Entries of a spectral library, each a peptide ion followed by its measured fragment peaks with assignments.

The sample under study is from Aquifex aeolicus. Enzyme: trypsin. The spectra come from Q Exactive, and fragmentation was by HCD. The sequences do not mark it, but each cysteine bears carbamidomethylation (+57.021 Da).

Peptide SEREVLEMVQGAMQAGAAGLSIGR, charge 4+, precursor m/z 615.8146
157.133	6	?
158.092	5	y1-NH3
171.114	6	int. GL
175.119	13	y1
186.088	7	int. QG
201.123	15	int. LS
212.104	8	?
215.140	7	int. LE-CO
228.132	5	?
232.141	8	y2
243.134	6	int. LE
245.749	5	?
248.160	5	?
257.125	11	int. QGA
260.106	18	int. MQ
265.091	5	?
265.118	11	?
293.112	6	?
295.142	7	?
331.144	7	int. AMQ
345.225	10	y3
371.139	7	?
388.166	13	int. QGAM
432.257	62	y4
439.194	6	?
459.202	7	?
473.734	8	?
487.732	15	b8^2
492.267	6	y11-NH3^2
537.271	7	b9^2
545.341	17	y5
551.763	6	?
553.234	6	?
569.247	6	?
570.237	9	?
601.298	16	b5
602.364	100	y6
629.808	10	b11^2
665.326	8	b12^2
673.397	64	y7
685.352	8	y15-H2O^2
695.576	8	?
714.378	10	b6
744.437	17	y8
767.432	15	?
777.928	6	?
801.458	44	y9
834.376	6	?
843.421	77	b7
872.494	43	y10
974.460	71	b8
1000.557	17	y11
1045.526	7	?
1073.529	32	b9
1131.598	8	y12
1202.605	7	?
1536.726	6	?
2185.107	6	?
Confidence in the match: 0.99

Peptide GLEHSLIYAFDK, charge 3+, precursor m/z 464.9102
151.941	5	?
154.795	7	?
169.054	6	?
175.119	9	?
191.042	6	?
199.181	24	?
201.123	6	?
207.113	12	?
209.357	6	?
212.594	6	?
223.062	8	?
226.117	7	?
227.175	16	?
230.363	7	?
235.109	8	?
237.555	7	?
262.139	31	y2
267.108	6	?
305.170	14	?
343.015	10	?
359.028	26	?
360.027	19	?
361.026	100	?
378.716	7	?
379.728	7	?
409.208	27	y3
431.087	57	?
431.206	7	?
447.119	10	?
480.246	38	y4
506.231	10	b5-H2O
524.247	13	b5
602.366	8	?
609.336	9	a6
619.320	26	b6-H2O
637.330	44	b6
643.312	46	y5
701.429	9	?
702.408	10	?
750.413	14	b7
1318.084	9	?
1406.516	8	?
Confidence in the match: 0.99

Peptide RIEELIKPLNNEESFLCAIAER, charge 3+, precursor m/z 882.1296
159.091	11	?
175.119	38	y1
183.148	22	int. PL-CO
201.122	12	?
211.143	11	int. PL
217.135	11	?
229.092	9	int. NN
286.137	16	?
325.186	10	int. PLN
328.158	10	?
375.200	29	y3
488.279	15	y4
490.297	15	b8^2
528.277	26	b4
546.836	10	b9^2
559.312	18	y5
641.357	16	b5
716.885	9	b12-NH3^2
717.390	9	b12-NH3^2 M+1
719.350	49	y6
725.397	19	b12^2
726.438	17	?
754.447	100	b6
756.445	9	?
771.474	27	?
789.395	9	?
789.920	10	b13^2
790.415	14	b13^2 M+1
803.344	9	?
832.438	41	y7
870.788	11	?
871.108	12	?
873.404	18	y15-NH3^2
876.124	11	prec-H2O^3
876.457	57	prec-NH3^3
906.971	9	b15^2
912.451	21	?
939.428	12	?
946.466	16	?
961.514	9	?
979.504	32	y8
980.495	15	?
1041.931	10	?
1042.428	17	?
1066.532	60	y9
1068.516	15	?
1099.467	9	?
1140.574	36	?
1175.632	14	?
1179.587	9	y20-NH3^2
1195.574	51	y10
1197.567	12	?
1198.547	12	?
1236.131	10	y21-NH3^2
1239.632	36	?
1324.611	25	y11
1338.721	9	?
1362.573	10	?
1438.633	24	y12
1552.681	20	y13
1553.709	26	?
1762.795	16	?
1763.836	12	?
1764.802	9	?
Confidence in the match: 0.99

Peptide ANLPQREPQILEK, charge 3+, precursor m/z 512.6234
158.093	3	a2
169.061	22	b2-NH3
175.120	5	?
185.129	4	?
185.165	3	?
186.087	67	b2
201.123	14	?
237.124	6	?
250.119	4	?
254.150	6	?
258.145	14	y2-H2O
268.140	4	?
276.155	13	y2
299.172	7	b3
335.657	3	?
368.690	11	?
389.238	8	y3
411.234	5	?
413.232	6	y10^3
425.233	11	?
460.722	3	?
463.728	4	?
469.228	9	?
481.779	7	?
490.258	4	?
491.251	5	?
502.321	5	y4
506.793	4	y8^2
546.290	6	?
562.299	4	?
570.820	4	y9^2
610.343	6	y10-H2O^2
610.839	10	y10-NH3^2
619.349	100	y10^2
629.272	4	?
639.844	4	?
652.838	4	?
653.328	9	?
675.891	19	y11^2
727.437	6	y6
736.378	5	int. PQREPQ
738.396	5	?
811.387	5	?
838.437	4	?
849.462	8	?
962.544	14	?
963.529	6	?
966.211	4	?
1091.579	7	?
Confidence in the match: 0.99

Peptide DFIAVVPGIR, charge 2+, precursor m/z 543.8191
157.133	4	int. IA-CO
171.112	4	int. AV
175.119	10	y1
185.129	7	int. IA
185.165	7	?
201.123	8	?
204.943	3	?
235.107	48	a2
239.176	3	?
258.511	3	?
263.103	55	b2
318.721	3	?
376.187	17	b3
425.251	11	y4-NH3
442.278	36	y4
447.224	13	b4
518.299	4	?
532.888	4	?
533.805	4	?
541.348	32	y5
640.414	46	y6
686.058	4	?
711.453	100	y7
824.539	18	y8
Confidence in the match: 0.99